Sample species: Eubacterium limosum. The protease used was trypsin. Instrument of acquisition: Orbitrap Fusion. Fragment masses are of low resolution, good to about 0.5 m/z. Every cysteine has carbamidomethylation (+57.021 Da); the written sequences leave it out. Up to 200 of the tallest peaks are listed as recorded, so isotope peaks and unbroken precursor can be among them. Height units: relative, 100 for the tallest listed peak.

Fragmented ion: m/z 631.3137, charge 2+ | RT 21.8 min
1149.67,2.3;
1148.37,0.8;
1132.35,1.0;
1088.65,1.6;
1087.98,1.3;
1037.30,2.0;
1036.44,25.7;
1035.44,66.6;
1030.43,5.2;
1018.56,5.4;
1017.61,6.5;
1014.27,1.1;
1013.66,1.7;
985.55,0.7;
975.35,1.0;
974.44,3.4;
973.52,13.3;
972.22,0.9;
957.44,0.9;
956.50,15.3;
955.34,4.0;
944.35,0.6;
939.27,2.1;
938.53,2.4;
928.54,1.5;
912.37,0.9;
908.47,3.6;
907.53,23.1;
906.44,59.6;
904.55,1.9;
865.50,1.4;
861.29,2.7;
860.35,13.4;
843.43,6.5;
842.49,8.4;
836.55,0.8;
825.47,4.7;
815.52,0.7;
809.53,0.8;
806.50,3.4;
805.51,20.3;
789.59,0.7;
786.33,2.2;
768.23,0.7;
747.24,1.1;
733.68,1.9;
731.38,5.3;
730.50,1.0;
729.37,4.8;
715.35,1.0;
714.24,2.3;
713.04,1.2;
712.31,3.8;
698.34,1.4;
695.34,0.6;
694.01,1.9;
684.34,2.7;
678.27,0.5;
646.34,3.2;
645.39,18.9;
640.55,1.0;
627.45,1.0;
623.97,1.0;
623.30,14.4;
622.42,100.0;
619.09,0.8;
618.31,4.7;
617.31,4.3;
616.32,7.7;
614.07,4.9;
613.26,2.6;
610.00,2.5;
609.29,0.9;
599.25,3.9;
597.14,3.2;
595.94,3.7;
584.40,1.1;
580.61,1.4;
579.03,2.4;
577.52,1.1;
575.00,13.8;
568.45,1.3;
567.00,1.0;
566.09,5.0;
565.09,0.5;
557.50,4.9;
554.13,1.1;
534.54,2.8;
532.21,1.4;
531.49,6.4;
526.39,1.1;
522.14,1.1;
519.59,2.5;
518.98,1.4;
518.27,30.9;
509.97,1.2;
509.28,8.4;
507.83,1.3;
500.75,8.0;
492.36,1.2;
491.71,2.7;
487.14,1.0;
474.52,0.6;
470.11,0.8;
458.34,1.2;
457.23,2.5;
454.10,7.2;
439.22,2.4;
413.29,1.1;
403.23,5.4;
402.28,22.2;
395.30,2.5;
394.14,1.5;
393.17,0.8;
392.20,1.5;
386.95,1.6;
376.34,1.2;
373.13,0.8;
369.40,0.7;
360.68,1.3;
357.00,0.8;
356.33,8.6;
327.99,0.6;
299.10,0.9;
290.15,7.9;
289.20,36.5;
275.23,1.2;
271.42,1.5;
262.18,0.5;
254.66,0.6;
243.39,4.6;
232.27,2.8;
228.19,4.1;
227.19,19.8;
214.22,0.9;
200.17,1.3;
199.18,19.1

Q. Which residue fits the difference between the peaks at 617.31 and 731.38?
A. The spacing comes out at 114.07. That corresponds to asparagine (N), residue mass 114.04.

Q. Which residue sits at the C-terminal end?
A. That is arginine (R).

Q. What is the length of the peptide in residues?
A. Residue count: 11.

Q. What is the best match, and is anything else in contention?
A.
1) ILETCNEIGGR - 0.99

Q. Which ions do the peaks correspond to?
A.
* 622.42 = precursor-H2O^2+
* 1035.44 = y9
* 906.44 = y8
* 289.20 = y3
* 518.27 = y9^2+
* 1036.44 = y9 isotope
* 907.53 = y8 isotope
* 402.28 = y4
* 805.51 = y7
* 227.19 = b2
* 199.18 = a2
* 645.39 = y6
* 956.50 = b8-NH3
* 575.00 = y10^2+
* 860.35 = b7
* 973.52 = b8
* 356.33 = b3
* 509.28 = y9-H2O^2+
* 842.49 = b7-H2O
* 731.38 = b6
* 1030.43 = b9
* 617.31 = b5
* 599.25 = b5-H2O
* 974.44 = b8 isotope
* 806.50 = y7 isotope
* 646.34 = y6 isotope
* 232.27 = y2
* 861.29 = b7 isotope
* 457.23 = b4
* 439.22 = b4-H2O
* 957.44 = b8-NH3 isotope

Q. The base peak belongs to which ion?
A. Ion precursor-H2O^2+ is the peak at m/z 622.42: the whole peptide after loss of water.

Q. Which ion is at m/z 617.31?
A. At m/z 617.31 the ion is b5, which denotes the first 5 residues (ILETC), charge 1+.

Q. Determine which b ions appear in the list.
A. b2, b3, b4, b5, b6, b7, b8 and b9.

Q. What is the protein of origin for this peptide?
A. Argininosuccinate synthase (argG, A0A1H0N1J3), residues 242 to 252.